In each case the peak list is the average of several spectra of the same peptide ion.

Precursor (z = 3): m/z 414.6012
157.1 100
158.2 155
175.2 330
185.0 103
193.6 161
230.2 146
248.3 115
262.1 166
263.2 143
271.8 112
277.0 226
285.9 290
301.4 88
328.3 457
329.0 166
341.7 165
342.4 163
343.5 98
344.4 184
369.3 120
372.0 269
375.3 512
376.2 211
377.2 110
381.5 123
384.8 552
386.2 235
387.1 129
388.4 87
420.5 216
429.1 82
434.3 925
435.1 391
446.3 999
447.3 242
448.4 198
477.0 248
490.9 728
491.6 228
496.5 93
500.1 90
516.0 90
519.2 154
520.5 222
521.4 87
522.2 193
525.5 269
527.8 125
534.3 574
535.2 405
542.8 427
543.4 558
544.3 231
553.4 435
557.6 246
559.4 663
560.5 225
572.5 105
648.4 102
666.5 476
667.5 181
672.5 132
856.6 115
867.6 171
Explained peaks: y1 175.2 | y2 262.1 | y3 375.3 | y4 446.3 | y5 559.4 | y6 672.5 | y8 856.6 | b1 386.2 | b3²⁺ 285.9 | b6 867.6 | b6²⁺ 434.3 | b7²⁺ 490.9 | b8²⁺ 534.3 | y1-H2O 157.1 | y1-NH3 158.2 | y4+i 447.3 | y5+i 560.5
Match: [+229.1629]-RPSILALSR (prob. 99%)
Elemental formula: C52[13C]4H101N16[15N]O14
Share of listed intensity explained: 40%
Cleavages seen: 7 of 8
Protein: Transketolase, chloroplastic (Q7SIC9)
Order taken from the database: P2-S3

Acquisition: Sample origin: Zea mays. Fragmentation by CID. Low-resolution MS/MS; allow 0.5 m/z on fragment masses.